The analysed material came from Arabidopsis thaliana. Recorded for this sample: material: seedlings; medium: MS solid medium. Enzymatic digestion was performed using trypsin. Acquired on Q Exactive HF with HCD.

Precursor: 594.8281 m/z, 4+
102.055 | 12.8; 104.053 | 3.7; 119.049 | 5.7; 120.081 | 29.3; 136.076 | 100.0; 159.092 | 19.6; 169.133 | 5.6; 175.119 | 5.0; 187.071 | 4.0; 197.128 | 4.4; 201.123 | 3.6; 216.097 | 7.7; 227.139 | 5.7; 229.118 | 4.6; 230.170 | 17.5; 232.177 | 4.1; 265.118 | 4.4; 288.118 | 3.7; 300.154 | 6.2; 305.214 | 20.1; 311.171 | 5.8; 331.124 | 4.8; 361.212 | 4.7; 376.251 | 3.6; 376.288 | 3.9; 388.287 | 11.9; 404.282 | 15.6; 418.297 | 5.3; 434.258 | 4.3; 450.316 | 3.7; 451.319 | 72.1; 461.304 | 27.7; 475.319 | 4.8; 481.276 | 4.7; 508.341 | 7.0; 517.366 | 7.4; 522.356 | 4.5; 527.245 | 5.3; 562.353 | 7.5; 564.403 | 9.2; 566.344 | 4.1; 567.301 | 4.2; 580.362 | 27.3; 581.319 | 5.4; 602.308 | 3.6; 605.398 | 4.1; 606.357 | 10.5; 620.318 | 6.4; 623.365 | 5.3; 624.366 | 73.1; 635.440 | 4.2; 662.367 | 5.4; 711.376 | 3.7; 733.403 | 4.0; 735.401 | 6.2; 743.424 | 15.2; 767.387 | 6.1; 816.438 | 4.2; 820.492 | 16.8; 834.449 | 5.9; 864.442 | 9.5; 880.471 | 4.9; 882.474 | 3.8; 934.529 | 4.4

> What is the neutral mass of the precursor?
A neutral mass of 2375.283 Da follows from (m/z − 1.00728) × 4.

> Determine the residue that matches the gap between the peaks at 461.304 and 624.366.
The difference is 163.062, which corresponds to tyrosine (Y), residue mass 163.063.

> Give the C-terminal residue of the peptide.
K, that is, lysine.

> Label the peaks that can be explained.
102.055 is imm(E), 136.076 is imm(Y), 169.133 is internal PV-CO, 187.071 is internal DA, 197.128 is internal PV, 201.123 is internal LD-CO, 216.097 is internal NT, 229.118 is internal LD, 288.118 is internal TDA, 300.154 is internal DAL, 305.214 is intact tag, 311.171 is internal PVN, 331.124 is internal NTD, 376.288 is a1, 404.282 is b1, 451.319 is y1, 461.304 is b2, 527.245 is internal PVNTD, 562.353 is y2-H2O, 580.362 is y2, 606.357 is b3-H2O, 624.366 is b3, 743.424 is y3, 820.492 is b5, 934.529 is b6

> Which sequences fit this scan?
[TMTpro]-VGYPVNTDALDALYEK[TMTpro]
Reliability: very high

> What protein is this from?
Dihydrolipoyllysine-residue acetyltransferase component 4 of pyruvate dehydrogenase complex, chloroplastic (LTA2, Q9SQI8), residues 286 to 301; it is shared, with other genes numbering 2.

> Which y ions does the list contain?
y1, y2 and y3.

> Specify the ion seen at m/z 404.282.
The peak at m/z 404.282 belongs to b1, i.e. the first residue (V), charge 1+.